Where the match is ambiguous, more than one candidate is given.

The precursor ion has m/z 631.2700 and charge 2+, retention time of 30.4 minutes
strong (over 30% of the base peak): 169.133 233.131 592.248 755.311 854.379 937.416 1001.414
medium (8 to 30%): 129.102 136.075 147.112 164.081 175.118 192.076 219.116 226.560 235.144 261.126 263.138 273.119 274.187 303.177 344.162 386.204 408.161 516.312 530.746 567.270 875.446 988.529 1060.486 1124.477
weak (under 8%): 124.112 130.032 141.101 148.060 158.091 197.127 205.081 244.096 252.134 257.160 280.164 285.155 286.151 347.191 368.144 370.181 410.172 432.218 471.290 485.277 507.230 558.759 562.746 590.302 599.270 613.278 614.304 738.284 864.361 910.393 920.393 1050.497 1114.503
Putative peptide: M[Oxidation]IM[Oxidation]VYC[Carbamidomethyl]EQR [almost certain, 99%]
Mods: oxidation on M1, oxidation on M3 and carbamidomethylation on C6; Elemental formula: C51H84N14O17S3; Mass error: -3.7 ppm; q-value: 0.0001
Fragment annotation: y1 (175.118); y2 (303.177); y3 (432.218); y4 (592.248); y5 (755.311); y6 (854.379); y7 (1001.414); y8 (1114.503); b2 (261.126); b3 (408.161); b4 (507.230); y1-NH3 (158.091); y2-NH3 (286.151); y5-NH3 (738.284); y7-CH4SO (937.416); y8-CH4SO (1050.497); b2-CH4SO (197.127); b3-CH4SO (344.162); a2 (233.131); precursor-CH4SO++ (599.270); int. VY-CO (235.144); int. VY (263.138); int. M[Oxidation]VY (410.172); Y immonium (136.075)

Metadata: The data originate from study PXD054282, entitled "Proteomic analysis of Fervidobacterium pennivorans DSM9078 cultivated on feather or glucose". Biological source: Fervidobacterium pennivorans DSM 9078. Conditions of this sample: strain: DSM 9078; genome: CP003260. Protein cleavage by trypsin. The data come from Orbitrap Exploris 480.